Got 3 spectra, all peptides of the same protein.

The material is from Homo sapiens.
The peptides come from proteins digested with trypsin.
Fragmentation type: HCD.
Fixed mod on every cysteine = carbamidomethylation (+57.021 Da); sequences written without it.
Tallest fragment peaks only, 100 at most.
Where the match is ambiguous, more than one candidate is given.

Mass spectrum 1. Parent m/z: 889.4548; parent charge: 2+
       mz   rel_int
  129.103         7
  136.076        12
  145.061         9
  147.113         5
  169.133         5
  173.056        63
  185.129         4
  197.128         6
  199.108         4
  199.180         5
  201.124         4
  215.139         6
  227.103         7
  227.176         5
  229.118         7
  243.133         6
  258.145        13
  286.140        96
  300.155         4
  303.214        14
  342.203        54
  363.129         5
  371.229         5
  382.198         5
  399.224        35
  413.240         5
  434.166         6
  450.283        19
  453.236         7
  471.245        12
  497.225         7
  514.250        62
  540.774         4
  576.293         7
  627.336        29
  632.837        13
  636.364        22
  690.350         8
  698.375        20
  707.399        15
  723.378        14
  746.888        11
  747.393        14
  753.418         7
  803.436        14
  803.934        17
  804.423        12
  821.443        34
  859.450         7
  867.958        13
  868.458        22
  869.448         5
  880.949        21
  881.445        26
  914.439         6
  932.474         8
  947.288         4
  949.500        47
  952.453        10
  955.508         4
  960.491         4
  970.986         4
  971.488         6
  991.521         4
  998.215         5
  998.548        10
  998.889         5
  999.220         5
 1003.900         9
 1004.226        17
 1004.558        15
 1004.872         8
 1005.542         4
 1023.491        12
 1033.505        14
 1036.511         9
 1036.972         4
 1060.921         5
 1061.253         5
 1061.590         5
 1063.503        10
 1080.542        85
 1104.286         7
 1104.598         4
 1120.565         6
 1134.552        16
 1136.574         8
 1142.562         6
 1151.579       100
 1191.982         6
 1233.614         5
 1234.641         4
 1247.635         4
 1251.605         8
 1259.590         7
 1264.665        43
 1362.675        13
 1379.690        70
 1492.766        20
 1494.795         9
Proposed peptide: [Carbamyl]-ELLDLAMQNAWFRK
Confidence in the match: 0.99
Matched peaks: 147.113 is y1 +K | 303.214 is y2 +R | 450.283 is y3 +F | 636.364 is y4 +W | 707.399 is y5 +A | 821.443 is y6 +N | 949.500 is y7 +Q | 1080.542 is y8 +M | 540.774 is y8++ | 1151.579 is y9 +A | 576.293 is y9++ | 1264.665 is y10 +L | 632.837 is y10++ | 1379.690 is y11 +D | 690.350 is y11++ | 1492.766 is y12 +L | 746.888 is y12++ | 803.436 is y13++ +L | 173.056 is b1 +[Carbamyl]-E | 286.140 is b2 +L | 399.224 is b3 +L | 514.250 is b4 +D | 627.336 is b5 +L | 698.375 is b6 +A | 1142.562 is b10 | 129.103 is y1-H2O | 804.423 is y6-NH3 | 932.474 is y7-NH3 | 1134.552 is y9-NH3 | 1247.635 is y10-NH3 | 1362.675 is y11-NH3 | 145.061 is a1 | 258.145 is a2 | 371.229 is a3 | 880.949 is precursor-NH3++ | 185.129 is LA internal | 199.180 is LL-CO internal | 201.124 is LD-CO internal | 227.176 is LL internal | 229.118 is LD internal | 300.155 is DLA internal | 342.203 is LLD internal | 413.240 is LDLA internal | 747.393 is y12++ isotope | 803.934 is y13++ isotope | 881.445 is precursor-NH3++ isotope

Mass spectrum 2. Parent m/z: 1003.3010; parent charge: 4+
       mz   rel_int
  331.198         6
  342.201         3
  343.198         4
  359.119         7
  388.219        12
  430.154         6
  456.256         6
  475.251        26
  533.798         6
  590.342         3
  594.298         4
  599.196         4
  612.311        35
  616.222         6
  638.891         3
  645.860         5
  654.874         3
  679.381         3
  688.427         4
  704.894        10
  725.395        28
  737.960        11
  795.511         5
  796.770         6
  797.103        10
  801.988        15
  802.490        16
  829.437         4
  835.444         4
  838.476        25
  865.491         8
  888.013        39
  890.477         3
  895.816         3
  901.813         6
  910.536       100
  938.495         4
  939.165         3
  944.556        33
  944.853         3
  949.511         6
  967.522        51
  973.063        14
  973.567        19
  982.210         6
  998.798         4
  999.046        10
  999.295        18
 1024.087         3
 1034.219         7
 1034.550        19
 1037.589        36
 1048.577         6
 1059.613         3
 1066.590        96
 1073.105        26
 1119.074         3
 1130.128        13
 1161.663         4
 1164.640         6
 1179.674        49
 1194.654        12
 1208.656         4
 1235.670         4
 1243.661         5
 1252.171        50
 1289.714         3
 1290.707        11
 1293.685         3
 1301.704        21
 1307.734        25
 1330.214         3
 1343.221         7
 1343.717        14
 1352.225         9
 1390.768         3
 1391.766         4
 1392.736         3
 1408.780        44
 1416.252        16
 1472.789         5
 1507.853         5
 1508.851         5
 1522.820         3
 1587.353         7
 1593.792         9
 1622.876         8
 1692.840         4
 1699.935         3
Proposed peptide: LARDILIDPIRVVQGDIGEANEDVTQIVEILHSGPSK
Confidence in the match: 0.90
Matched peaks: 331.198 is y3 +PSK | 388.219 is y4 +G | 475.251 is y5 +S | 612.311 is y6 +H | 725.395 is y7 +L | 838.476 is y8 +I | 967.522 is y9 +E | 1066.590 is y10 +V | 533.798 is y10++ | 1179.674 is y11 +I | 590.342 is y11++ | 1307.734 is y12 +Q | 1408.780 is y13 +T | 704.894 is y13++ | 1507.853 is y14 +V | 1622.876 is y15 +D | 1034.219 is y29+++ | 456.256 is b4 | 795.511 is b7 +ILI | 910.536 is b8 +D | 638.891 is b11++ +PIR | 688.427 is b12++ +V | 737.960 is b13++ +V | 801.988 is b14++ +Q | 888.013 is b16++ +GD | 944.556 is b17++ +I | 973.063 is b18++ +G | 1037.589 is b19++ +E | 1073.105 is b20++ +A | 1130.128 is b21++ +N | 1194.654 is b22++ +E | 796.770 is b22+++ | 1252.171 is b23++ +D | 1301.704 is b24++ +V | 1352.225 is b25++ +T | 901.813 is b25+++ | 1416.252 is b26++ +Q | 1472.789 is b27++ +I | 1699.935 is b31++ | 594.298 is y6-H2O | 949.511 is y9-H2O | 1048.577 is y10-H2O | 1161.663 is y11-H2O | 1289.714 is y12-H2O | 1290.707 is y12-NH3 | 645.860 is y12-NH3++ | 1390.768 is y13-H2O | 1391.766 is y13-NH3 | 1243.661 is b23-NH3++ | 1343.221 is b25-H2O++ | 1343.717 is b25-NH3++ | 998.798 is precursor-H2O++++ | 999.046 is precursor-NH3++++ | 342.201 is DIL internal | 343.198 is TQI internal | 359.119 is NED internal | 430.154 is ANED internal | 797.103 is b22+++ isotope | 802.490 is b14++ isotope | 973.567 is b18++ isotope | 999.295 is precursor-NH3++++ isotope | 1034.550 is y29+++ isotope | 1508.851 is y14 isotope

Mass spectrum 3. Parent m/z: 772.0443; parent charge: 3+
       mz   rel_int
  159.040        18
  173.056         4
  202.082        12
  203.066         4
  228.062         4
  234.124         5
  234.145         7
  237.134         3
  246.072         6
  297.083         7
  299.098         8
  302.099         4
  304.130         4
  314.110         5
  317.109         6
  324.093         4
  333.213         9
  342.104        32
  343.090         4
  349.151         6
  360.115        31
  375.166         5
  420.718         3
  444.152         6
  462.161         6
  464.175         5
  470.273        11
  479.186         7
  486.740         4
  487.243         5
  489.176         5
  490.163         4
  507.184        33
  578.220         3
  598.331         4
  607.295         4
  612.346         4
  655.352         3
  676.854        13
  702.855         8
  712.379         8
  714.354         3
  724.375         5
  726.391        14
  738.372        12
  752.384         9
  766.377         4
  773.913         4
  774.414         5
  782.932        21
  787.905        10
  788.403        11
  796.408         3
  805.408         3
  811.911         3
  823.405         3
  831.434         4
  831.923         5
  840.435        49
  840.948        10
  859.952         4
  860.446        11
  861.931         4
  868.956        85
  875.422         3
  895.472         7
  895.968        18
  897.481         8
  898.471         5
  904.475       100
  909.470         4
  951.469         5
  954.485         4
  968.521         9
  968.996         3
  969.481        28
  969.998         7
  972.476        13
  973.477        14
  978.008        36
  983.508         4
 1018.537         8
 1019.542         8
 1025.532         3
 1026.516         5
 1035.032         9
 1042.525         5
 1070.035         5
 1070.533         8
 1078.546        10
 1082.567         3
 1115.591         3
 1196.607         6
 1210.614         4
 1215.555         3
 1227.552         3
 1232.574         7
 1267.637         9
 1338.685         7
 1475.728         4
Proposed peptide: [Carbamyl]-DSNFAGDLVRNLEGANQHVSK
Confidence in the match: 0.99
Matched peaks: 234.145 is y2 +SK | 333.213 is y3 +V | 470.273 is y4 +H | 598.331 is y5 +Q | 712.379 is y6 +N | 840.435 is y8 +GA | 420.718 is y8++ | 969.481 is y9 +E | 1082.567 is y10 +L | 1196.607 is y11 +N | 676.854 is y12++ +R | 726.391 is y13++ +V | 782.932 is y14++ +L | 868.956 is y16++ +GD | 904.475 is y17++ +A | 978.008 is y18++ +F | 1035.032 is y19++ +N | 1078.546 is y20++ +S | 159.040 is b1 +[Carbamyl]-D | 246.072 is b2 +S | 360.115 is b3 +N | 507.184 is b4 +F | 578.220 is b5 +A | 1232.574 is b11 | 823.405 is y8-NH3 | 951.469 is y9-H2O | 774.414 is y14-NH3++ | 831.434 is y15-H2O++ | 859.952 is y16-H2O++ | 860.446 is y16-NH3++ | 895.472 is y17-H2O++ | 895.968 is y17-NH3++ | 968.996 is y18-H2O++ | 1026.516 is y19-NH3++ | 1070.035 is y20-NH3++ | 228.062 is b2-H2O | 342.104 is b3-H2O | 343.090 is b3-NH3 | 489.176 is b4-H2O | 479.186 is a4 | 766.377 is precursor-NH3+++ | 173.056 is GD internal | 202.082 is SN internal | 237.134 is HV internal | 349.151 is SNF internal | 1070.533 is y20-NH3++ isotope

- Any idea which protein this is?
  ATP-dependent RNA helicase DDX42 (DDX42, Q86XP3).

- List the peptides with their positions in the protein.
  LARDILIDPIRVVQGDIGEANEDVTQIVEILHSGPSK (448-484), DSNFAGDLVRNLEGANQHVSK (606-626), ELLDLAMQNAWFRK (627-640).

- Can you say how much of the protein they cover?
  In residues: 72 of 938, or 8%.